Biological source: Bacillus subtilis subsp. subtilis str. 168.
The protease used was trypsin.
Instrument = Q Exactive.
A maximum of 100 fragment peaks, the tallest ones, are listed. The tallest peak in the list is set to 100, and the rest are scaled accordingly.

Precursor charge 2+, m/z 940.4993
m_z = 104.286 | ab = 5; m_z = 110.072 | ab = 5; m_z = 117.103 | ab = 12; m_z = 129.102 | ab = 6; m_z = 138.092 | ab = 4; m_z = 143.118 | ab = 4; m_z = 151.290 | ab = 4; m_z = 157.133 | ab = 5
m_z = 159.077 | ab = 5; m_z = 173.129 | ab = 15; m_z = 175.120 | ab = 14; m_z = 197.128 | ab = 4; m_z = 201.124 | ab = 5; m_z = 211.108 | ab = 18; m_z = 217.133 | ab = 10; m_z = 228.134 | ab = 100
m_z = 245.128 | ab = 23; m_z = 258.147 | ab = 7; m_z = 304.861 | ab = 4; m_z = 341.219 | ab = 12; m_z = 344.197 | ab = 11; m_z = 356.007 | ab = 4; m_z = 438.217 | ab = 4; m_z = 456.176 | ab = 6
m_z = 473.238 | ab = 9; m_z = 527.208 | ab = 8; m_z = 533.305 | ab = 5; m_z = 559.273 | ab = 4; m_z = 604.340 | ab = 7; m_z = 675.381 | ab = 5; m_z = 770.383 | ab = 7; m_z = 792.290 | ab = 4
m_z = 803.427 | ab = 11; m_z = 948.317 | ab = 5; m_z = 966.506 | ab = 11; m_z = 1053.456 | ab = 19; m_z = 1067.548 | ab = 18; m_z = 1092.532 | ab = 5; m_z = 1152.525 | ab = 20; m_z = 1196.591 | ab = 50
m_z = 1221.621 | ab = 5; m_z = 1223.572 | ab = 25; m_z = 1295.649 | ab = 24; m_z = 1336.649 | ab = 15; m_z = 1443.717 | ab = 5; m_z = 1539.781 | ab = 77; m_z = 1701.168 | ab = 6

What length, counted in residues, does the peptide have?
Peptide length = 17 residues.

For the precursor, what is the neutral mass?
Neutral mass: 1878.984 Da; formula: (m/z − 1.00728) × 2.

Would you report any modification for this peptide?
No, none to report.

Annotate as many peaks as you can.
ion	m/z
y1	175.120
y5	533.305
y6	604.340
y7	675.381
y8	803.427
y9	966.506
y10	1067.548
y11	1196.591
y12	1295.649
y14	1539.781
y14²⁺	770.383
b2	228.134
b3	341.219
y2-NH3	245.128
b2-NH3	211.108
internal GT	159.077
internal LS-CO	173.129
internal LS	201.124
internal PFV	344.197
internal PFVE	473.238

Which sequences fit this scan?
VQLPFVETYQAAGTLSR (firm, 99%)